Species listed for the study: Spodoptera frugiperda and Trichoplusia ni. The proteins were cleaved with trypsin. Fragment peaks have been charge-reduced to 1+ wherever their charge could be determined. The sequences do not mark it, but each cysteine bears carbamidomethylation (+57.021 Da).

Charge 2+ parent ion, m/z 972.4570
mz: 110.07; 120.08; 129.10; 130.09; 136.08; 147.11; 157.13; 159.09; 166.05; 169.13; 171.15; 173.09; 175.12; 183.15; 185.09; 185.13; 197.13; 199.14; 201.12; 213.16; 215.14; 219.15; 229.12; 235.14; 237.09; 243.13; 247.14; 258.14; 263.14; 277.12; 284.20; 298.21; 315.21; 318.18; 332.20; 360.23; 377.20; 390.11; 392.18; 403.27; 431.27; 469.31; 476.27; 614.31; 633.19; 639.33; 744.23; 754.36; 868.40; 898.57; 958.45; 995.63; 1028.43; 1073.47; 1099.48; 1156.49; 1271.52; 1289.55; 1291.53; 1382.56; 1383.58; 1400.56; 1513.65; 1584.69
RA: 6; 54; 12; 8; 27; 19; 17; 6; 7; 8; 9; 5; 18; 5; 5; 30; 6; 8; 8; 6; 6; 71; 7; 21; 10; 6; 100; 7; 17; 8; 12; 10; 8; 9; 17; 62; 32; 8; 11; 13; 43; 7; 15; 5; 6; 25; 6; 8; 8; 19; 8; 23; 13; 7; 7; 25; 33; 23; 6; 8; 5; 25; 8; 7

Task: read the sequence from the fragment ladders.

The precursor appears at m/z 972.4570 with charge 2+; its neutral mass is 1942.899 Da.

y ladder (C-terminus first), start = water + proton (19.018):
y1 147.11: +128.09 = K
y3 377.20: +230.09 = possibly E + T, or M + V
y4 476.27: +99.07 = V
y5 639.33: +163.06 = Y
y6 754.36: +115.03 = D
y7 868.40: +114.04 = N
y8 1028.43: +160.03 = C(+57.02)
y9 1099.48: +71.05 = A
y10 1156.49: +57.01 = G
y11 1271.52: +115.03 = perhaps D
y12 1400.56: +129.04 = E
y13 1513.65: +113.09 = L/I
y14 1584.69: +71.04 = A
The whole peptide (MH+) lies 359.22 above the last y ion, matching a gap of unknown composition

b fragments, read from the N-terminus, starting with one proton (1.007):
b2 247.14: +246.13 = possibly F + V
b3 360.23: +113.09 = L/I
b4 431.27: +71.04 = A

These singly charged ions give only part of the sequence: [gap 246.13]LALE[gap 115.03]GACNDYV[gap 230.09]K. Each L may be isoleucine.

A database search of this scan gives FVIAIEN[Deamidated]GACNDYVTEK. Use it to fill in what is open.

246.13 = FV (calculated 246.137)
115.03 = N[Deamidated] (calculated 115.027)
230.09 = TE (calculated 230.090)
Whole peptide: calculated 1942.898 Da, measured 1942.899.

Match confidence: 99%
Explained peaks: b_2 247.14 | a_2 219.15 | b_3 360.23 | Imm-F 120.08 | b_4 431.27 | y_11 1271.52 | y_3 377.20 | int IA 185.13 | Imm-Y 136.08 | y_5 639.33 | y_10 1156.49 | y_12 1400.56 | int YV-CO 235.14 | y_1 147.11 | int IA-CO 157.13 | int YV 263.14 | y_4 476.27 | a_4 403.27 | y_8 1028.43 | int VIA 284.20 | y_1-H2O 129.10 | int IAI 298.21 | int VT 201.12 | int CND 390.11 | y_6 754.36 | y_13 1513.65 | y_1-NH3 130.09 | y_7 868.40 | y_12-H2O 1382.56 | y_9 1099.48 | y_14 1584.69 | y_2-H2O 258.14 | int IE 243.13 | int IE-CO 215.14 | int VI 213.16